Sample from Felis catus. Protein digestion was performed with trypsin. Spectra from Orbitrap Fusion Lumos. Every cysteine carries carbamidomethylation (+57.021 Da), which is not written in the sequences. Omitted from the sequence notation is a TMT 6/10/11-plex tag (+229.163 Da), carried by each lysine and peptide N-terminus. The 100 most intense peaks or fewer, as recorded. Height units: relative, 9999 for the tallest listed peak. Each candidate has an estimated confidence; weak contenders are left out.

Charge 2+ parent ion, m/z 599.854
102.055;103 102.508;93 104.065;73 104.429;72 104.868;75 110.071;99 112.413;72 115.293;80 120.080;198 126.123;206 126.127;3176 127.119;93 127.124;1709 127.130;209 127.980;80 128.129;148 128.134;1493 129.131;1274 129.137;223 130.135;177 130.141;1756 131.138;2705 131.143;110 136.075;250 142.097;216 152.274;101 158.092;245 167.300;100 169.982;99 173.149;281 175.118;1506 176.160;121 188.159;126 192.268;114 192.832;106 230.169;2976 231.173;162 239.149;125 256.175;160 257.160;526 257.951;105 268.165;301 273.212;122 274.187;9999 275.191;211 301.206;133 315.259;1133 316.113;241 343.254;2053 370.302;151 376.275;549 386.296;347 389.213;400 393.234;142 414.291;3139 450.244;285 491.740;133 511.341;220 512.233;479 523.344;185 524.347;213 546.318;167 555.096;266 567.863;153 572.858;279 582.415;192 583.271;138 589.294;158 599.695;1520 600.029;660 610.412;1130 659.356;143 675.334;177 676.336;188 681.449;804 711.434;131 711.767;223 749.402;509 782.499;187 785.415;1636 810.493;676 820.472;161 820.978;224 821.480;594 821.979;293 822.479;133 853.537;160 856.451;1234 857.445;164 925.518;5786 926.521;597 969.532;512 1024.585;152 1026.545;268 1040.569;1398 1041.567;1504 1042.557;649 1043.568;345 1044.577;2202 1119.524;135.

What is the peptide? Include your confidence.
LAPVAEDVR (confidence 99%)

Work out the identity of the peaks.
mz,ion
102.055,E immonium
126.123,reporter
126.127,reporter
127.119,reporter
127.124,reporter
127.130,reporter
128.129,reporter
128.134,reporter
129.131,reporter
129.137,reporter
130.135,reporter
130.141,reporter
131.138,reporter
131.143,reporter
158.092,y1-NH3
175.118,y1
230.169,whole tag
231.173,whole tag 13C
256.175,y2-H2O
257.160,y2-NH3
268.165,internal-APV
274.187,y2
275.191,y2 13C
315.259,a1
316.113,internal-AED
343.254,b1
386.296,a2
389.213,y3
414.291,b2
511.341,b3
512.233,internal-PVAED
582.415,a4
589.294,y5
610.412,b4
681.449,b5
782.499,a6
785.415,y7
810.493,b6
856.451,y8
925.518,b7
926.521,b7 13C
1024.585,b8

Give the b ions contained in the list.
b1, b2, b3, b4, b5, b6, b7 and b8.

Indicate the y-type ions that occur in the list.
y1, y2, y3, y5, y7 and y8.

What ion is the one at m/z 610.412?
For m/z 610.412, the assignment is b4: the first 4 residues (LAPV), charge 1+.

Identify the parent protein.
Apolipoprotein A-IV (APOA4, M3W955), residues 267 to 275.